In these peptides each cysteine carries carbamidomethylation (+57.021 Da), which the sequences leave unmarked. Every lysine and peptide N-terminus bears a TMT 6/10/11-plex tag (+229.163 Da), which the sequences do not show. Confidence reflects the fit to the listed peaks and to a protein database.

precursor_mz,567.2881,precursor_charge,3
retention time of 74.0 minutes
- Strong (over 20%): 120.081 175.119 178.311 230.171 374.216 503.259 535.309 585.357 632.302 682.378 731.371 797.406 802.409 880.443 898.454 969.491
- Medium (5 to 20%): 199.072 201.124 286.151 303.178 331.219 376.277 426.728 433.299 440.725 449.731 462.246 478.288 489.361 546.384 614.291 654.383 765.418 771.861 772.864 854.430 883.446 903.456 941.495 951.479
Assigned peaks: 120.08 = immonium F, 175.12 = y1, 230.17 = tag ion, 286.15 = y2-NH3, 303.18 = y2, 331.22 = b1, 374.22 = y3, 478.29 = b2, 503.26 = y4, 535.31 = b3, 614.29 = y5-H2O, 632.30 = y5, 654.38 = a4, 682.38 = b4, 731.37 = y6, 797.41 = b5, 802.41 = y7, 880.44 = b6-H2O, 898.45 = b6, 903.46 = y8, 941.50 = a7, 951.48 = b7-H2O, 969.49 = b7
First choice: TFGFDTAVEEAQR (0.99)
Elemental formula: C72[13C]4H115N18[15N]O25 | Calculated monoisotopic mass: 1698.8416 Da | Precursor error: +0.5 ppm | Backbone bonds with an ion: 12 of 12 | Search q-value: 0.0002

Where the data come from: Organism of origin: Arabidopsis thaliana. Sample details: strain: Col-4; material: seedlings; genotype: wild type; medium: half-strength Murashige and Skoog, 1% sucrose, agar; fraction: 5. The enzyme used for digestion was trypsin. Instrument used: Orbitrap Fusion Lumos. Fragmentation used: HCD.